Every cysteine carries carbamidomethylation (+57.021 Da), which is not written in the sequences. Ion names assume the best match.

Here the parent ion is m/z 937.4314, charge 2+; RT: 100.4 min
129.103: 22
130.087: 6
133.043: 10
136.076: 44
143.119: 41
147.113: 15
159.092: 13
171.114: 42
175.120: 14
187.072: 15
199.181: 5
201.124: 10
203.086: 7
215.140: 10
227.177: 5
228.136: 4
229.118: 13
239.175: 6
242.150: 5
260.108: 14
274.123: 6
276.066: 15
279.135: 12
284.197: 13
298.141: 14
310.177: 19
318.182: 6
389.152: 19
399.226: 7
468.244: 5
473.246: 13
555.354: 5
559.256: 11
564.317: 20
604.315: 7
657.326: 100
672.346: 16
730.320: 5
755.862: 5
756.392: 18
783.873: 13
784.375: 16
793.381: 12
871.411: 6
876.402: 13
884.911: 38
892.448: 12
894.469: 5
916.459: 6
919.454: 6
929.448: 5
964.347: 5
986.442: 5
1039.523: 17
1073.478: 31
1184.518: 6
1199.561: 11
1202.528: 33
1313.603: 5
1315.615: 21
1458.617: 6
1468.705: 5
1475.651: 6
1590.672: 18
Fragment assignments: 147.11 = y1 | 310.18 = y2 | 473.25 = y3 | 657.33 = y5 | 756.39 = y6 | 871.41 = y7 | 986.44 = y8 | 1073.48 = y9 | 1202.53 = y10 | 1315.62 = y11 | 1475.65 = y12 | 1590.67 = y13 | 171.11 = b2 | 284.20 = b3 | 399.23 = b4 | 559.26 = b5 | 672.35 = b6 | 129.10 = y1-18 | 130.09 = y1-17 | 1184.52 = y10-18 | 1458.62 = y12-17 | 143.12 = a2 | 201.12 = internal ID-28 | 229.12 = internal ID | 274.12 = internal CL | 276.07 = internal DC | 389.15 = internal IDC | 133.04 = imm. C(cam) | 136.08 = imm. Y
Suggested sequence: AVIDCLESDDVPSYYK, good, 90%
Chemical formula: C82H124N18O30S
Calculated monoisotopic mass: 1872.8451 Da
Precursor error: +1.7 ppm
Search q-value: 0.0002
Source protein: Trimethyllysine dioxygenase, mitochondrial (NEMVEDRAFT_v1g122521, A7SLB9)
Neutral mass: 1872.848 Da
Order taken from the database: A1-V2, P12-S13

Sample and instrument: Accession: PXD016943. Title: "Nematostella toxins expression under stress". The analysed material came from Nematostella vectensis. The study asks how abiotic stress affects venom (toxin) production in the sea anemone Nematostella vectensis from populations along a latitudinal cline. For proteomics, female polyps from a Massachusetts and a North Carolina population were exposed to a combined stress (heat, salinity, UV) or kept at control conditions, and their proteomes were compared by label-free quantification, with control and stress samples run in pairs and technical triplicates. Recorded for this sample: material: whole polyps (3 females pooled); strain: North Carolina population; treatment: control (20 °C, normal conditions). Enzyme: trypsin. Instrument used: Q Exactive. Fragmentation used: HCD.